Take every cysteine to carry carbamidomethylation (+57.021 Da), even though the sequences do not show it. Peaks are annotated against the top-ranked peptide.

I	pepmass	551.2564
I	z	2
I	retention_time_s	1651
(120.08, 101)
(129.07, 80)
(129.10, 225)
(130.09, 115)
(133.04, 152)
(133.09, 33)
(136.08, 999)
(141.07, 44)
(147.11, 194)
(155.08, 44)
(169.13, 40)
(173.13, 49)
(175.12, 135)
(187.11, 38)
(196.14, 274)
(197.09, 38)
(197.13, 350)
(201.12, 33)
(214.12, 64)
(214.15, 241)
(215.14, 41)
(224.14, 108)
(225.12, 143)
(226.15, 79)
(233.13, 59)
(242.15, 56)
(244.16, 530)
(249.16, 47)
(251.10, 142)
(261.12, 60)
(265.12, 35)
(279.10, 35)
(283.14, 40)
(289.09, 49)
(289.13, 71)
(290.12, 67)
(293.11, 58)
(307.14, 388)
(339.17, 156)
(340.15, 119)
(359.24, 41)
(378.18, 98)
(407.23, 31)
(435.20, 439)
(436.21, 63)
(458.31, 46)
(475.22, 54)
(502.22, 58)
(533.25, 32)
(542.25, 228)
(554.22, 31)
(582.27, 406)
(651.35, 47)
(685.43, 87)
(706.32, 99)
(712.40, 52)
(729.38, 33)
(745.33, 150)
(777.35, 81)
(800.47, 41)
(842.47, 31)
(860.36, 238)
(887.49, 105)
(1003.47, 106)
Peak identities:
y1 +K: 147.11
y2 +C: 307.14
y3 +A: 378.18
y4 +G: 435.20
y5 +F: 582.27
y6 +Y: 745.33
y7 +D: 860.36
b2 +QL: 242.15
y1-H2O: 129.10
y1-NH3: 130.09
y2-H2O: 289.13
y2-NH3: 290.12
b2-H2O: 224.14
b2-NH3: 225.12
b3-H2O: 339.17
b3-NH3: 340.15
b4-H2O: 502.22
b6-H2O: 706.32
b7-H2O: 777.35
a2: 214.15
p-H2O++: 542.25
internal-GA: 129.07
internal-DY-CO: 251.10
internal-DY: 279.10
internal-GAC: 289.09
Imm-F: 120.08
Imm-C(cam): 133.04
Imm-Y: 136.08
Candidate peptides:
1. QLDYFGACK - confident, 99%
Modifications: only the fixed ones | Intensity explained: 64% | Backbone bonds with an ion: 7 of 8 | Protein's organism: Homo sapiens | Precursor neutral mass: 1100.498 Da | Order taken from the database: Q1-L2

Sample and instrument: The material is from Homo sapiens. Recorded for this sample: material: urine; clinical group: healthy; extract: protein fraction (ultrafiltration retentate, digested); fraction: fraction 3-5; method: LC-MS/MS, Q Exactive. For these spectra the fragmentation method was HCD.